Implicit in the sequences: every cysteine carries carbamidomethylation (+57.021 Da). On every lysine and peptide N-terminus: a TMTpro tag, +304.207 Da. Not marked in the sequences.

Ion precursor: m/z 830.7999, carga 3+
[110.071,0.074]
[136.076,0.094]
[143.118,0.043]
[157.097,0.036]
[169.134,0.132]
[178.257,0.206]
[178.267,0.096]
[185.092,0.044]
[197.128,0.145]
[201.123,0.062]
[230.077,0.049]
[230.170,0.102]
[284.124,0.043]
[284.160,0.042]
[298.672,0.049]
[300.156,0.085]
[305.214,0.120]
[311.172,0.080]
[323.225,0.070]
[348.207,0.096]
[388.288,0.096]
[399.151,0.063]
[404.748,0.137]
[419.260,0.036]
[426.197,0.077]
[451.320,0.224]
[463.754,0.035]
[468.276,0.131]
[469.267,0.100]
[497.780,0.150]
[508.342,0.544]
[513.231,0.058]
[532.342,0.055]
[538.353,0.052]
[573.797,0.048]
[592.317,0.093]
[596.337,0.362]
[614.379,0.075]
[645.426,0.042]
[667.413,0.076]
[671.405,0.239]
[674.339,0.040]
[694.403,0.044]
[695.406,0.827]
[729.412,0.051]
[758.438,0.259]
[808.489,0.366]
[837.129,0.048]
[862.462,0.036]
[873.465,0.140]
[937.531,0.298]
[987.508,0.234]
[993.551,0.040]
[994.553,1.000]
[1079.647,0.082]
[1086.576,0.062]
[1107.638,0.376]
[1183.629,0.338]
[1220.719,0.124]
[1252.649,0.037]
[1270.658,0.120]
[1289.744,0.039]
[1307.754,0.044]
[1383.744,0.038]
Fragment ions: 451.320 = y1 +K | 508.342 = y2 +G | 671.405 = y3 +Y | 758.438 = y4 +S | 873.465 = y5 +D | 987.508 = y6 +N | 1086.576 = y7 +V | 1183.629 = y8 +P | 592.317 = y8 2+ | 1270.658 = y9 +S | 1383.744 = y10 +I | 468.276 = b1 +Y | 596.337 = b2 +Q | 695.406 = b3 +V | 808.489 = b4 +I | 937.531 = b5 +E | 994.553 = b6 +G | 1107.638 = b7 +I | 1220.719 = b8 +I | 1307.754 = b9 +S | 1252.649 = y9-H2O | 1289.744 = b9-H2O | 667.413 = a3 | 1079.647 = a7 | 157.097 = int SP-CO | 169.134 = int PV-CO | 185.092 = int SP | 197.128 = int PV | 201.123 = int IS | 230.077 = int ND | 284.160 = int SPV | 300.156 = int IEG | 311.172 = int PVN | 426.197 = int PVND | 513.231 = int PVNDS | 136.076 = Y immonium | 305.214 = cleaved tag
Suggested sequence: YQVIEGIISPVNDSYGK (99%)
Modifications: only the fixed ones
Calculated mass: 2489.3663 Da
Matched intensity: 79%
Bonds covered: 16 of 16
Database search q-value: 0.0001
Protein: Nicotinamide/nicotinic acid mononucleotide adenylyltransferase 3 (Nmnat3, Q99JR6)
Protein positions: 39-55

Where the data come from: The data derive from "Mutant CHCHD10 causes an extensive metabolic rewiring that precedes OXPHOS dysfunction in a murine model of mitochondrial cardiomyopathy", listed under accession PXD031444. The material is from Mus musculus. The protease here was trypsin. The instrument in this experiment was Orbitrap Fusion Lumos; ions were fragmented by HCD.